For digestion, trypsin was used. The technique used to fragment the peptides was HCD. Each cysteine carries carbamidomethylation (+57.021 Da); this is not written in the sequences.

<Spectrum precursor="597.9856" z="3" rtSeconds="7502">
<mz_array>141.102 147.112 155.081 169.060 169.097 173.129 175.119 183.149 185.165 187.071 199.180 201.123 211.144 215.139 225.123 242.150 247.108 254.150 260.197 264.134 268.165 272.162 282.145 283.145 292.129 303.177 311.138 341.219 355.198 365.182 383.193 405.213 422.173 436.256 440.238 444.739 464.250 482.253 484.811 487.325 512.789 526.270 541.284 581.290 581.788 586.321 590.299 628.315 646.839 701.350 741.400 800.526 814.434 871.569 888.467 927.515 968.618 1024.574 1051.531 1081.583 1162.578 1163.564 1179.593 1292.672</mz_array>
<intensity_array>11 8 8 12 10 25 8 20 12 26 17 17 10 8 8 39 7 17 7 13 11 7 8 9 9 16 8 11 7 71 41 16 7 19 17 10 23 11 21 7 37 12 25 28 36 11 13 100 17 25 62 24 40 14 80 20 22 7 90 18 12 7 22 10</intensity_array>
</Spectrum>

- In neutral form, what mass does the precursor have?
  The calculation (m/z − 1.00728) × 3 returns 1790.935 Da.

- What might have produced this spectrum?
    EGLTVIQYFISTHGAR: very high

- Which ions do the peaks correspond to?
  y6 (628.32), y8 (888.47), b4-H2O (383.19), internal IQ (242.15), y10-NH3^2 (581.79), y10-H2O^2 (581.29), b2 (187.07), y5 (541.28), internal TV-CO (173.13), y10 (1179.59), y11^2 (646.84), internal TV (201.12), y4 (440.24), y3 (303.18), internal IQY (405.21), internal QY-CO (264.13), y10^2 (590.30), y9^2 (526.27), b2-H2O (169.06), internal VIQ (341.22), y8^2 (444.74), y11 (1292.67), internal YF-CO (283.15), internal QY (292.13), internal YF (311.14), b3-H2O (282.15), internal LT (215.14), y1 (175.12), a3 (272.16)

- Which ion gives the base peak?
  Ion: y6. m/z: 628.315. Corresponds to the last 6 residues (STHGAR), charge 1+.